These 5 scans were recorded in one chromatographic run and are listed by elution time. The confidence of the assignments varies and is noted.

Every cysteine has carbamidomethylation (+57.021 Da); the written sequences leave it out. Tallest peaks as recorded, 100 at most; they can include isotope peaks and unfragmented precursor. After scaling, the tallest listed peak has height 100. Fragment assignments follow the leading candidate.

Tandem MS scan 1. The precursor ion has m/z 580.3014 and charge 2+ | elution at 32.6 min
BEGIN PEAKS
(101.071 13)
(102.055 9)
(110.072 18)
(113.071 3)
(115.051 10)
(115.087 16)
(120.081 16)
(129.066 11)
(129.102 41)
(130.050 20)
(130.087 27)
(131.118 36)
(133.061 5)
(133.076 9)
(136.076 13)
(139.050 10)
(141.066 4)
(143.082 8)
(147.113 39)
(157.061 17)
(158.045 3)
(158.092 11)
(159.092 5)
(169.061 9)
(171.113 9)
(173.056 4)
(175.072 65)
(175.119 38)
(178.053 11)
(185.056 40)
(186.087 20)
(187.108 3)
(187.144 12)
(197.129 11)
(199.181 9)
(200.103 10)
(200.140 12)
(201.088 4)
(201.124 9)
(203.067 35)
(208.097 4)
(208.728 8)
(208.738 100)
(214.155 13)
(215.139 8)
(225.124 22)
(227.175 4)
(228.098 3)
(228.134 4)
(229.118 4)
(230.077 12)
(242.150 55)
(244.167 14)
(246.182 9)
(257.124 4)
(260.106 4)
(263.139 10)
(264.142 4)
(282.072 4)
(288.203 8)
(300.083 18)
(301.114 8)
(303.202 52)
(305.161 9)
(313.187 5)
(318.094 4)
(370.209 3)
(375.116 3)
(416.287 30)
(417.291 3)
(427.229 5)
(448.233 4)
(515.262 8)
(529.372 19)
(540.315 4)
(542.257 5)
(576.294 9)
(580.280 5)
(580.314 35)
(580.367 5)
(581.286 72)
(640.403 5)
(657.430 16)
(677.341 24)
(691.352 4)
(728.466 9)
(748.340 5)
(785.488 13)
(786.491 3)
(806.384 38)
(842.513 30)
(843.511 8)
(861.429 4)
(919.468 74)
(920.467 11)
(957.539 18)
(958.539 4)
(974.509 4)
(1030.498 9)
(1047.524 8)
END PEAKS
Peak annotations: none made
Rank 1: no confident match
Part of the spectrum fits: IQIETQCLR (2+), giving y1+ 175.119, b2+ 242.150, y2+ 288.203, y3+ 448.233, y4+ 576.294, y5+ 677.341, y6+ 806.384, y7+ 919.468, y8+ 1047.524

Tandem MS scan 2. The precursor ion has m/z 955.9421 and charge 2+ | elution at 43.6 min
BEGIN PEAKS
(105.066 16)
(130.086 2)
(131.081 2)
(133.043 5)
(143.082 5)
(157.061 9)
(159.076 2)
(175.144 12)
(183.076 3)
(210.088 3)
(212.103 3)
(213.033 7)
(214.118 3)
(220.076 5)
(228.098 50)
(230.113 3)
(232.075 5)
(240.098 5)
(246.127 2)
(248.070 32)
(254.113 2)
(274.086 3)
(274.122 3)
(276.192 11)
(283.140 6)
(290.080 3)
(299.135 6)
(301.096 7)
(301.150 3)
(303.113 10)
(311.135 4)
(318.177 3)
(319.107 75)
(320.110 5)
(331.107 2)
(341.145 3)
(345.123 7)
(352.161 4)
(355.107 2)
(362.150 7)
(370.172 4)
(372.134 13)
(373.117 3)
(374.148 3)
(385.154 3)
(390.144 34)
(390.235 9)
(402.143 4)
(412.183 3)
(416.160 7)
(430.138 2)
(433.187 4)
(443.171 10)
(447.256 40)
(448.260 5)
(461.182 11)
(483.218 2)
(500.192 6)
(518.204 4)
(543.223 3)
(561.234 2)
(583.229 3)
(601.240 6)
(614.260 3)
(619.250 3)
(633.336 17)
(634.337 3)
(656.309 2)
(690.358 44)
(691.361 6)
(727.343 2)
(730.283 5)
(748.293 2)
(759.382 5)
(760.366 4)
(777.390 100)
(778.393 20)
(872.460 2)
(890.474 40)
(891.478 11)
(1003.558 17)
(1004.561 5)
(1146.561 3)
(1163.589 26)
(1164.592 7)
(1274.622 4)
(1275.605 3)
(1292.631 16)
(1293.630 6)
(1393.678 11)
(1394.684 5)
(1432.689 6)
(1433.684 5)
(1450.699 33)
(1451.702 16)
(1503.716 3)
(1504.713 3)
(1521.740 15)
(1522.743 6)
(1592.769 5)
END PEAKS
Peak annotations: none made
Rank 1: unidentified

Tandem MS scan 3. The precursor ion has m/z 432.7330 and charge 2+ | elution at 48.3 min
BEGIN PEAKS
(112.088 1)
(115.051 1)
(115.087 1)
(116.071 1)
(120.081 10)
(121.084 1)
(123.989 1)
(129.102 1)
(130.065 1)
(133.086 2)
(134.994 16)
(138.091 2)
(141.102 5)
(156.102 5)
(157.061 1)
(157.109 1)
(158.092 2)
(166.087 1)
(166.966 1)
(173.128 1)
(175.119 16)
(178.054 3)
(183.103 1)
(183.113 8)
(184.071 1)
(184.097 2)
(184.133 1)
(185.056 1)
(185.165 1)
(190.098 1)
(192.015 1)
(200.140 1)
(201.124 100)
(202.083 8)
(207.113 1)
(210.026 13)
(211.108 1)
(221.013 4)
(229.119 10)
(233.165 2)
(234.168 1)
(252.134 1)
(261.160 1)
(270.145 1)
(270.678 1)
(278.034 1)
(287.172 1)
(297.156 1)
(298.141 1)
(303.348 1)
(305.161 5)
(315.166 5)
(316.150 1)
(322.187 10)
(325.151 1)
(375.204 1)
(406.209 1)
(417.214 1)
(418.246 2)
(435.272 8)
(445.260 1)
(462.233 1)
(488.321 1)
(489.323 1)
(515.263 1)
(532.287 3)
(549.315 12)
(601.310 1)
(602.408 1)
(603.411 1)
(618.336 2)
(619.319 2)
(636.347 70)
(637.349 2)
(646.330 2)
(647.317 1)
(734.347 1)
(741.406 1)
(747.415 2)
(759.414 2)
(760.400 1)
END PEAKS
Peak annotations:
| m/z | ion |
|---|---|
| 175.119 | y1+ |
| 322.187 | y2+ |
| 435.272 | y3+ |
| 549.315 | y4+ |
| 636.347 | y5+ |
| 229.119 | b2+ |
| 316.150 | b3+ |
| 157.109 | y1-H2O+ |
| 158.092 | y1-NH3+ |
| 305.161 | y2-NH3+ |
| 418.246 | y3-NH3+ |
| 532.287 | y4-NH3+ |
| 618.336 | y5-H2O+ |
| 619.319 | y5-NH3+ |
| 211.108 | b2-H2O+ |
| 298.141 | b3-H2O+ |
| 201.124 | a2+ |
| 184.071 | internal-SN-H2O |
| 202.083 | internal-SN |
| 233.165 | internal-LF-CO |
| 261.160 | internal-LF |
| 297.156 | internal-LSN-H2O |
| 315.166 | internal-LSN |
| 375.204 | internal-NLF |
| 462.233 | internal-SNLF |
| 112.088 | imm(R-NH3) |
| 120.081 | imm(F) |
| 121.084 | imm(F) M+1 |
| 234.168 | internal-LF-CO M+1 |
| 637.349 | y5+ M+1 |
Rank 1: DLSNLFR 95%

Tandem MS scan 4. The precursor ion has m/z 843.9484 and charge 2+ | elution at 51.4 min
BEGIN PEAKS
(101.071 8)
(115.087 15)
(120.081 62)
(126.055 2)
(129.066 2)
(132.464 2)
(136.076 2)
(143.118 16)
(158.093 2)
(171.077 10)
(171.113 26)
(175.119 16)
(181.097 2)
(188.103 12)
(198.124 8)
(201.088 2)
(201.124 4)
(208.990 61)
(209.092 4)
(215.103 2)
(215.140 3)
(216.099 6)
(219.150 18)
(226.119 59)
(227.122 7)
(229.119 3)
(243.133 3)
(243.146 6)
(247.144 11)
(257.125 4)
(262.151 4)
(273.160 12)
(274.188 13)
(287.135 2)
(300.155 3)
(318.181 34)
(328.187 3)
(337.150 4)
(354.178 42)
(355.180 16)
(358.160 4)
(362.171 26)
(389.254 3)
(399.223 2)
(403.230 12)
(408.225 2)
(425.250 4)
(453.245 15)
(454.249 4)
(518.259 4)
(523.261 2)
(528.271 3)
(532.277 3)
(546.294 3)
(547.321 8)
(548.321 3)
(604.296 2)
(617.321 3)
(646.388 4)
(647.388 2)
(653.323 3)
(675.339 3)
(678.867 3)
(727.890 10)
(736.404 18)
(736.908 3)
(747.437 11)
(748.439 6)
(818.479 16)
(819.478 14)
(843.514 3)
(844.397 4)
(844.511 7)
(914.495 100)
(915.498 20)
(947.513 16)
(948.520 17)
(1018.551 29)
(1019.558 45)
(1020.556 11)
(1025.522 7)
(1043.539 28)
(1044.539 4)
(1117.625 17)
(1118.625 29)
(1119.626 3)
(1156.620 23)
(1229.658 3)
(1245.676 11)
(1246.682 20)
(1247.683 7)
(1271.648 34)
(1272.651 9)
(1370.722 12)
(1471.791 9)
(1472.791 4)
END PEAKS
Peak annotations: none made
Rank 1: none found
Part of the spectrum fits: NTPQQVAEATVTALSR (2+), giving y1+ 175.119, b2+ 216.099, y2+ 262.151, y5+ 547.321, y6+ 646.388, y7+ 747.437, y8+ 818.479, y9+ 947.513, y10+ 1018.551, y11+ 1117.625, y12+ 1245.676

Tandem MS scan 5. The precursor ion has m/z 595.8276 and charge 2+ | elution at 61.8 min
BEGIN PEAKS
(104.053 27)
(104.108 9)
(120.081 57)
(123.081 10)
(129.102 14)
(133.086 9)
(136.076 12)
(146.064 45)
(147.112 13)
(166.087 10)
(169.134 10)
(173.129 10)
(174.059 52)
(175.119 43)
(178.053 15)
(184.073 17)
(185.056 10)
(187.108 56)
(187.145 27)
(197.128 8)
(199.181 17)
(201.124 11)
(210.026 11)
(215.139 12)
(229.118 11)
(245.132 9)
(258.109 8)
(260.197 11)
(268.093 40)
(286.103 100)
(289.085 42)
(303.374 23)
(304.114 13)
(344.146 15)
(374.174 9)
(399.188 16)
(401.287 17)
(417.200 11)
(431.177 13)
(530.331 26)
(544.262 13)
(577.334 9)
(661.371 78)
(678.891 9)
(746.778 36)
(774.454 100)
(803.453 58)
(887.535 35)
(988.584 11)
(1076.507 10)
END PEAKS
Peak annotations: none made
Rank 1: not identified

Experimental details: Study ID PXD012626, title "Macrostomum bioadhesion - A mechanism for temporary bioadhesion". Organism: Macrostomum lignano. Experimental condition: strain: DV1; material: tail tissue; extract: deglycosylated. The protease used was trypsin. Mass spectrometer: Q Exactive. Fragmentation method: HCD.